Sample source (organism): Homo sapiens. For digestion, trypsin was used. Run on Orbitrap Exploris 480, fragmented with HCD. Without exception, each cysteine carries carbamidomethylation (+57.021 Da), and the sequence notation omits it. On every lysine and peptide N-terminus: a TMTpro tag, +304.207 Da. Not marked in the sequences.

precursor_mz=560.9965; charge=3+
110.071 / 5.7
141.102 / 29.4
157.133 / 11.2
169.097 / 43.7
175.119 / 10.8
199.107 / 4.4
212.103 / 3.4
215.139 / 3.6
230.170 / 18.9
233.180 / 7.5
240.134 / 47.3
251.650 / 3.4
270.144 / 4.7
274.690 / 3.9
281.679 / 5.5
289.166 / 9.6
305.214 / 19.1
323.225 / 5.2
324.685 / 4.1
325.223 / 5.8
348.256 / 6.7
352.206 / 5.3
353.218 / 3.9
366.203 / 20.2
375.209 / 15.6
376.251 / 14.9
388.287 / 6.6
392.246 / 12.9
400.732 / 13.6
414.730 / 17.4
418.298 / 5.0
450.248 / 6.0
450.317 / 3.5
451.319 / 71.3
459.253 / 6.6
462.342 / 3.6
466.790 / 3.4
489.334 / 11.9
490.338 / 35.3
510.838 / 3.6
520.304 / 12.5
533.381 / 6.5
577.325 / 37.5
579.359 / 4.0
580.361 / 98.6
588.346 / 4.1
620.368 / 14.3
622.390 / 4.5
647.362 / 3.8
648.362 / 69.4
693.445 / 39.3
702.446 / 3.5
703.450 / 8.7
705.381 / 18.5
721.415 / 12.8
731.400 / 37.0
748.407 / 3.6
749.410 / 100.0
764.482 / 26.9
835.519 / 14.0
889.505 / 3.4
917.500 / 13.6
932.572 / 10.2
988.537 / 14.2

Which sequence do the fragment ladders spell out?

Given a precursor m/z of 560.9965 and a charge of 3+, the neutral mass equals 1679.968 Da.

The y series is read from the C-terminus and starts from water plus a proton (19.018):
y1 451.319: +432.301 = K(+304.21)
y2 580.361: +129.042 = E
y3 693.445: +113.084 = L/I
y4 764.482: +71.037 = A
y5 835.519: +71.037 = A
y6 932.572: +97.053 = P
From the last y ion to the intact peptide (MH+): 748.40 = unidentified residues

b ladder from the N-terminus, baseline proton = 1.007:
b1 392.246: +391.239 = S with the terminal +304.21
b2 520.304: +128.058 = Q
b3 577.325: +57.021 = G
b4 648.362: +71.037 = A
b5 749.410: +101.048 = T
b7 917.500: +168.090 = a gap consistent with A + P
b8 988.537: +71.037 = A
Taking water and the last b ion from MH+ leaves 674.43 = unidentified residues

matched_peptide = SQGATPAAIEK; calculated_mass = 1679.970 Da. The mass differences alone cannot distinguish L from I.

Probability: 99%
Annotation: 749.410 is b5, 580.361 is y2, 451.319 is y1, 648.362 is b4, 240.134 is int(PAA), 169.097 is int(PA), 693.445 is y3, 577.325 is b3, 731.400 is b5-H2O, 141.102 is int(PA-CO), 764.482 is y4, 305.214 is tag ion, 620.368 is a4, 988.537 is b8, 835.519 is y5, 917.500 is b7, 392.246 is b1, 721.415 is a5, 520.304 is b2, 932.572 is y6, 281.679 is y2-H2O++, 270.144 is int(ATP), 199.107 is int(TP), 353.218 is int(PAAI), 889.505 is a7, 466.790 is y6++